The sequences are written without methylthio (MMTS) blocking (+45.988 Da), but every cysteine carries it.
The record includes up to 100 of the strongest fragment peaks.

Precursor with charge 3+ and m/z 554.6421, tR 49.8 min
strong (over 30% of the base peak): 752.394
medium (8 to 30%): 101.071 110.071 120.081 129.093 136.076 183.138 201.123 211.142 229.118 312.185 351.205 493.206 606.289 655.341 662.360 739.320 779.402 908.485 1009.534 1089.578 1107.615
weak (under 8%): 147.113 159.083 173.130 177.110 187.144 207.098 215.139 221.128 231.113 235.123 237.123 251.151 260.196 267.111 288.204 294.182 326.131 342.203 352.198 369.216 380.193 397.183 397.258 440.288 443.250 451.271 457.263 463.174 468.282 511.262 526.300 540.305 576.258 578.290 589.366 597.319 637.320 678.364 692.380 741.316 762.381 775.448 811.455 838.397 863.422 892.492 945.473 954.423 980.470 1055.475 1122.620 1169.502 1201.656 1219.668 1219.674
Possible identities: {"LDITPLTGVPEEHIK": "very high, 99%"}
PTMs: none; Monoisotopic mass: 1660.9036 Da; Error: +0.5 ppm; Matched intensity: 44%; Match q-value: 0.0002
Fragment ions:
* 752.394 = y6
* 1009.534 = y9
* 229.118 = b2
* 493.206 = PEEH internal
* 201.123 = a2
* 606.289 = PEEHI internal
* 908.485 = y8
* 110.071 = imm(H)
* 655.341 = y5
* 369.216 = PLTG internal
* 526.300 = y4
* 443.250 = b4
* 1219.668 = y11
* 147.113 = y1
* 1122.620 = y10
* 397.258 = y3
* 540.305 = b5
* 468.282 = PLTGV internal
* 1201.656 = y11-H2O
* 811.455 = b8
* 260.196 = y2
* 342.203 = b3
* 380.193 = EHI internal

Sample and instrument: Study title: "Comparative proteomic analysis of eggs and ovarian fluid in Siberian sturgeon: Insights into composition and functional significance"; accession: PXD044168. The sample was prepared from Acipenser baerii. Proteins were subjected to digestion with trypsin. Instrument of acquisition: Orbitrap Exploris 480.